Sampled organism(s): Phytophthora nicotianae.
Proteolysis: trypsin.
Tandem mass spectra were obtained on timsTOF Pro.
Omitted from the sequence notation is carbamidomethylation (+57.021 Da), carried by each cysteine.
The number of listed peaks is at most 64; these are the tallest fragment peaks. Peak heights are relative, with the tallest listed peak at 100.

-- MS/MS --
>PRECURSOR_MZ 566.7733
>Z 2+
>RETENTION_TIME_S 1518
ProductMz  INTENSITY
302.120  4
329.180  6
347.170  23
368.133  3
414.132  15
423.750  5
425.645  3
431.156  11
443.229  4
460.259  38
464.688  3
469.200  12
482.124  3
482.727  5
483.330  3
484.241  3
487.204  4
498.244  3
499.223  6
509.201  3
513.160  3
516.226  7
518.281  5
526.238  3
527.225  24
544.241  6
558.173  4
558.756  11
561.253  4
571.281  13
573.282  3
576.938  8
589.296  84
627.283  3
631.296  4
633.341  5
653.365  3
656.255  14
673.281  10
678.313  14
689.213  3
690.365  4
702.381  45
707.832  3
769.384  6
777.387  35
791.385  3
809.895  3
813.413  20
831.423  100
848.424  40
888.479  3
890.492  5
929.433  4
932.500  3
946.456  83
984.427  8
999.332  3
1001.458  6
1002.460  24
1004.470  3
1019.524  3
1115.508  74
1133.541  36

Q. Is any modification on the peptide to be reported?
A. No modifications to list.

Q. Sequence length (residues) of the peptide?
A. Residue count: 9.

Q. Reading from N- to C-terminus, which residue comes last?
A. Arginine, i.e. R.

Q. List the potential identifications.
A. WDEIEIGDR - 0.99

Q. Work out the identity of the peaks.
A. 347.170 is y3 | 431.156 is b3 | 443.229 is y4-NH3 | 460.259 is y4 | 487.204 is internal DEIE | 526.238 is b4-H2O | 544.241 is b4 | 571.281 is y5-H2O | 589.296 is y5 | 673.281 is b5 | 702.381 is y6 | 813.413 is y7-H2O | 831.423 is y7 | 929.433 is y8-NH3 | 946.456 is y8

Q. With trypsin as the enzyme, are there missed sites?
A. None.

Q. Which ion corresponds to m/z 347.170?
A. The ion observed at m/z 347.170 is y3. It represents the last 3 residues (GDR), charge 1+.

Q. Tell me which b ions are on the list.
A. b3, b4 and b5.